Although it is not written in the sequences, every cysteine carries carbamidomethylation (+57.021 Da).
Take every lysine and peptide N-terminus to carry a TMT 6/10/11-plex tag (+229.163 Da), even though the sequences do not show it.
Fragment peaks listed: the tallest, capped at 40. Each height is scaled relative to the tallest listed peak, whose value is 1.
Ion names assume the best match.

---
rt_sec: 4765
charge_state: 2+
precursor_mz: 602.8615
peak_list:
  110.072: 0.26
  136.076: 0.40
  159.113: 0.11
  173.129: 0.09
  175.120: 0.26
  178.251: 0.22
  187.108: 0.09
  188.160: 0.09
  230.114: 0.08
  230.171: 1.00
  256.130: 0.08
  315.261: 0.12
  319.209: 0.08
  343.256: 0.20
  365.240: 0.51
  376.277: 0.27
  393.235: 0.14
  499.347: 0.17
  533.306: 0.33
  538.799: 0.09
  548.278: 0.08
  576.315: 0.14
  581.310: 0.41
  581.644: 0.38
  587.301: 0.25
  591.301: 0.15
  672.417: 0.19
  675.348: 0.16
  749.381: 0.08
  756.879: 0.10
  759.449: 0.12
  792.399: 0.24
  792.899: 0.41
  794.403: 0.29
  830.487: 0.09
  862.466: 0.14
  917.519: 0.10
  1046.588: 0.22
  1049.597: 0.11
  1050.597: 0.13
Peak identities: 175.12 -> y1 | 230.17 -> tag ion | 315.26 -> a1 | 343.26 -> b1 | 533.31 -> y5 | 672.42 -> b4 | 749.38 -> y7 | 759.45 -> b5 | 830.49 -> b6 | 862.47 -> y8 | 917.52 -> b7
Sequence: LLTDSASIR
Match probability: 99%
Could also be: none in contention
Mods: only the fixed ones; Share of listed intensity explained: 31%; Backbone bonds with an ion: 7 of 8; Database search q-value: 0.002; Protein: Lysine--tRNA ligase (lysS, B8FZE8); Residues: 466-474; Observed mass: 1203.708 Da; Specificity: one end was not made by the enzyme

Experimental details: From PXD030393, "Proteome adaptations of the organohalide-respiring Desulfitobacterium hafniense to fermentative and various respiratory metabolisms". Origin (species): Desulfitobacterium hafniense DCB-2. Desulfitobacterium hafniense strain DCB-2 was grown in six conditions (pyruvate fermentation and five respiratory combinations of electron donors: pyruvate, lactate, H2; and acceptors: fumarate, the organohalide 3-chloro-4-hydroxyphenylacetate) to identify proteins linked to each energy metabolism. Triplicate cultures (18 samples) were split over two TMT10plex sets with a pooled bridge channel, each set fractionated into 12 OFF-Gel fractions. Recorded for this sample: strain: DCB-2; material: cells; extract: OFF-Gel peptide fraction; fraction: 04. Digest: trypsin. Data were collected with HCD fragmentation on Orbitrap Fusion Lumos.